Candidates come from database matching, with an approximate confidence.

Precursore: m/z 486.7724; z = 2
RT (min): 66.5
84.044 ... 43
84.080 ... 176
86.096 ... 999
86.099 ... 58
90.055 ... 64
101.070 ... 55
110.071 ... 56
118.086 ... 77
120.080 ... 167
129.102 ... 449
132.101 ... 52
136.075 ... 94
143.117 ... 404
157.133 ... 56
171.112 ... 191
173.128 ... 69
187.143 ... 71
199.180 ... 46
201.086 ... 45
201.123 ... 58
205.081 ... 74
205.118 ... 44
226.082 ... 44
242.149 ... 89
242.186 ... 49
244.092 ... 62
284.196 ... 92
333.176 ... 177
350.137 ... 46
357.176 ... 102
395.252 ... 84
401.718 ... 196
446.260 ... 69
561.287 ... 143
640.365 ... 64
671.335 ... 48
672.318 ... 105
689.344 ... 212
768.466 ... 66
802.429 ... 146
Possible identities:
* GLLQDIKDA | 99%
Modified residues: none | Chemical formula: C42H73N11O15 | Calculated mass: 971.5288 Da | Precursor error: +1.5 ppm | Share of listed intensity explained: 71% | Backbone bonds with an ion: 7 of 8 | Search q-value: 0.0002 | Source protein: E3 ubiquitin-protein ligase TRIM11 (TRIM11, Q96F44) | Residues: 242-250
What each peak is: {"immonium Q-NH3": 84.044, "immonium K-NH3": 84.080, "immonium L/I": 86.096, "y1": 90.055, "immonium Q": 101.070, "a2": 143.117, "b2": 171.112, "y2": 205.081, "internal LQ": 242.149, "internal IK": 242.186, "internal QD": 244.092, "b3": 284.196, "y3": 333.176, "internal LQD": 357.176, "y7 2+": 401.718, "y4": 446.260, "y5": 561.287, "b6": 640.365, "y6-H2O": 671.335, "y6-NH3": 672.318, "y6": 689.344, "b7": 768.466, "y7": 802.429}

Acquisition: Organism(s): Homo sapiens. Experimental condition: run type: fraction series; strain: SK-N-MC expressing HLA-A*02:01; material: cells; health: Ewing sarcoma; treatment: interferon gamma; dose: 100 IU/mL; time: 24 h; extract: HLA class I peptides (bb7.2 immunoprecipitation); fraction: 4. The peptides were analyzed without enzymatic digestion. The peptide ions were fragmented by HCD; the mass spectrometer was Orbitrap Fusion.